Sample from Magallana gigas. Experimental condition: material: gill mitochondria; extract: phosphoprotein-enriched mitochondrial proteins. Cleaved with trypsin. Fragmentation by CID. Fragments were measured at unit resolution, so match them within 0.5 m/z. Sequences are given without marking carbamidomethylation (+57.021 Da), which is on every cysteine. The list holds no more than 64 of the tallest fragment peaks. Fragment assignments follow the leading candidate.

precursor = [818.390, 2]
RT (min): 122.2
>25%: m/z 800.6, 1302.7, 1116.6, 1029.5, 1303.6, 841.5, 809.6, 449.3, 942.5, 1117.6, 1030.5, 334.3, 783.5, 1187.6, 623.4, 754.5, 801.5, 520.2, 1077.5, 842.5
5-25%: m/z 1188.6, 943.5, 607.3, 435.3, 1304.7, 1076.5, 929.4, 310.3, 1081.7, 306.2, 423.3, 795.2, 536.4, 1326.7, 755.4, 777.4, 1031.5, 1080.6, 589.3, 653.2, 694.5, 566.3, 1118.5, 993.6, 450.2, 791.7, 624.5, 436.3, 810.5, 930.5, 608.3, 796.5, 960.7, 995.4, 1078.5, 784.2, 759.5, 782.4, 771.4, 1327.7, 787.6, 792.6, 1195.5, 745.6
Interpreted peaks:
m/z 310.3: y2
m/z 423.3: y3
m/z 536.4: y4
m/z 623.4: y5
m/z 754.5: y6
m/z 841.5: y7
m/z 942.5: y8
m/z 1029.5: y9
m/z 1116.6: y10
m/z 1187.6: y11
m/z 1302.7: y12
m/z 334.3: b2
m/z 449.3: b3
m/z 520.2: b4
m/z 607.3: b5
m/z 795.2: b7
m/z 1326.7: b12
m/z 589.3: b5-H2O
m/z 777.4: b7-H2O
m/z 995.4: b9-H2O
m/z 1195.5: b11-H2O
m/z 306.2: a2
m/z 809.6: precursor-H2O^2
m/z 450.2: b3 13C
m/z 608.3: b5 13C
m/z 624.5: y5 13C
m/z 755.4: y6 13C
m/z 842.5: y7 13C
m/z 943.5: y8 13C
m/z 1030.5: y9 13C
m/z 1117.6: y10 13C
m/z 1188.6: y11 13C
m/z 1303.6: y12 13C
m/z 1327.7: b12 13C
Best match: FWDASSTSMSLLYK
Probability: 0.99
Modified residues: none
Share of listed intensity explained: 68%
Cleavages seen: 11 of 13
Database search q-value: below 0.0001
Residues the ladder does not order: F1-W2, Y13-K14